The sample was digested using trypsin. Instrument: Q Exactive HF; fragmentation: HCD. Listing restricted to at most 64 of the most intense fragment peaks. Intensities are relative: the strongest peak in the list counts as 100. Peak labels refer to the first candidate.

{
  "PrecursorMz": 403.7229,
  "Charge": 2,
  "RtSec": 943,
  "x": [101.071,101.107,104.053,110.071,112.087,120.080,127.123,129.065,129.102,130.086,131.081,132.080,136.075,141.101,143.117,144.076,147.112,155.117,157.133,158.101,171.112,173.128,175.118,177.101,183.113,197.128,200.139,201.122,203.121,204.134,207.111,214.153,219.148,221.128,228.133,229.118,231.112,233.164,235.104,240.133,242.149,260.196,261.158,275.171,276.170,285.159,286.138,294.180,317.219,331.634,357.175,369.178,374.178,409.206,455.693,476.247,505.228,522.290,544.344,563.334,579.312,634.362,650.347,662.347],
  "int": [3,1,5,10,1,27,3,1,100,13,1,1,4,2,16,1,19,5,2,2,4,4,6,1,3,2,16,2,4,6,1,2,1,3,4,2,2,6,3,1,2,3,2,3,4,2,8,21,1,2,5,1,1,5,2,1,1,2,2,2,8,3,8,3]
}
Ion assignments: 147.112 y1 +K, 294.180 y2 +F, 409.206 y3 +D, 522.290 y4 +L, 579.312 y5 +G, 650.347 y6 +A, 228.133 b2 +[+57.0215]-VA, 130.086 y1-NH3, 276.170 y2-H2O, 129.102 a1, 200.139 a2, 101.071 int(AG-CO), 129.065 int(AG), 143.117 int(GL-CO), 171.112 int(GL), 201.122 int(LD-CO), 229.118 int(LD), 242.149 int(AGL), 286.138 int(GLD), 357.175 int(AGLD), 101.107 Imm-K, 120.080 Imm-F
Call: [+57.0215]-VAGLDFK - 0.90
Monoisotopic mass: 805.4334 Da
Precursor mass error: -2.7 ppm
Cleavages seen: 6 of 6
Observed mass: 805.431 Da
Order not fixed by the main ion series: none